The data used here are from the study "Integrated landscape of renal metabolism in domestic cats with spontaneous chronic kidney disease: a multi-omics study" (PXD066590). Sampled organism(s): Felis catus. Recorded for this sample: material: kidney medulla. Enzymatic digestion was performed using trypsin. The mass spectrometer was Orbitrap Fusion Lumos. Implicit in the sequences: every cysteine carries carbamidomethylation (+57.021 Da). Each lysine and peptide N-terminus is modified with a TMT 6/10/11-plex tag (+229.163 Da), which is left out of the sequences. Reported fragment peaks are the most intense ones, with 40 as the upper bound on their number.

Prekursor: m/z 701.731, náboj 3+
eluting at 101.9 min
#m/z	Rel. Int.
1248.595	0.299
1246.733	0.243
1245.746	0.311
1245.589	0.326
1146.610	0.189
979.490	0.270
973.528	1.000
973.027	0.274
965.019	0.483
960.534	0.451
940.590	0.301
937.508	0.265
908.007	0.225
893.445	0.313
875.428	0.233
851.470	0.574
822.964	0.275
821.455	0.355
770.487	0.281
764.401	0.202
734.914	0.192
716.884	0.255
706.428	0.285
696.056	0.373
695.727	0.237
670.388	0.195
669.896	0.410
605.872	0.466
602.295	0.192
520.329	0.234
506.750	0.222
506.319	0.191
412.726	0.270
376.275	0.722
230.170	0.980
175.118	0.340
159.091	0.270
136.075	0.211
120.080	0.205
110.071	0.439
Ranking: {"YLEEENRGIVVLGINR": 0.99}
Modifications: only the fixed ones; Molecular formula: C90[13C]4H156N25[15N]O28; Calculated monoisotopic mass: 2102.1687 Da; Share of listed intensity explained: 45%; Backbone bonds with an ion: 11 of 15; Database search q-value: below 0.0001; Protein: AU RNA binding methylglutaconyl-CoA hydratase (AUH, A0ABI7WWN2); Residues the ladder does not order: Y1-L2, N6-R7, G8-I9, V11-L12
Fragment annotation: 136.08 -> Y immonium, 175.12 -> y1, 230.17 -> tag ion, 506.32 -> b2, 602.30 -> b8-NH3 2+, 605.87 -> y11 2+, 670.39 -> y12 2+, 695.73 -> precursor-H2O 3+, 696.06 -> precursor-NH3 3+, 716.88 -> b10 2+, 734.91 -> y13 2+, 764.40 -> b4, 770.49 -> y7, 822.96 -> b12 2+, 851.47 -> b13 2+, 875.43 -> b5-H2O, 893.45 -> b5, 908.01 -> b14 2+, 940.59 -> y9